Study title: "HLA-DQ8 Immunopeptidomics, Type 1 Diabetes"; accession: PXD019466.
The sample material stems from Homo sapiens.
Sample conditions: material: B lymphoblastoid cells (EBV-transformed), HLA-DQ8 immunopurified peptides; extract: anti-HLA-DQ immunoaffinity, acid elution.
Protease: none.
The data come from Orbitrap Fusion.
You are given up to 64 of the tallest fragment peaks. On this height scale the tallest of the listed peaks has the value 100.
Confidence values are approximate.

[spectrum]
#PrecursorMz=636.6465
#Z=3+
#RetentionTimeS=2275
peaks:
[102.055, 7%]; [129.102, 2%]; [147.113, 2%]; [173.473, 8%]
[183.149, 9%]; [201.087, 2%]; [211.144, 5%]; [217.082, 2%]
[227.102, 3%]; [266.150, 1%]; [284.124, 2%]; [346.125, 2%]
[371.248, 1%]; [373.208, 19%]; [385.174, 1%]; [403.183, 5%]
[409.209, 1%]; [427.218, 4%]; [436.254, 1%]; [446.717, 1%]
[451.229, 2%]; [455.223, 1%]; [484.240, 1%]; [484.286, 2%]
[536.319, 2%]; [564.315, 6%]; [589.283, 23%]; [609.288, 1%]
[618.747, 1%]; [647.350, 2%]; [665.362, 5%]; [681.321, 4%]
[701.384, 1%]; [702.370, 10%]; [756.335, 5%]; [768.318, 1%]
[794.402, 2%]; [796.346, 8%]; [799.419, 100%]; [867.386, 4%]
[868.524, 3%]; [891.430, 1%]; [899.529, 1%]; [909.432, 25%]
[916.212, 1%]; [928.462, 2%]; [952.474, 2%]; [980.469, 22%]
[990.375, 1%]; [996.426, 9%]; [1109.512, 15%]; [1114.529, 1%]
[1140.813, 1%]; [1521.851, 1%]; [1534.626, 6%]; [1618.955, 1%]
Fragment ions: 147.11 (y1); 373.21 (y3); 589.28 (y5); 702.37 (y6); 799.42 (y7); 928.46 (y8); 1114.53 (y10); 211.14 (b2); 436.25 (b5); 564.32 (b6); 665.36 (b7); 794.40 (b8); 909.43 (b9); 980.47 (b10); 1109.51 (b11); 129.10 (y1-H2O); 484.24 (y4-H2O); 647.35 (b7-H2O); 183.15 (a2); 536.32 (a6); 952.47 (a10); 201.09 (int. AE); 217.08 (int. SE); 227.10 (int. EP); 266.15 (int. PPA); 346.13 (int. TED); 427.22 (int. EPIS); 451.23 (int. PPAGQ); 455.22 (int. PAGQT); 102.06 (Imm-E)
Call: IPPAGQTEDAEPISEPEK (98%)
Mods: none | Molecular formula: C82H130N20O32 | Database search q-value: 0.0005 | Species: Homo sapiens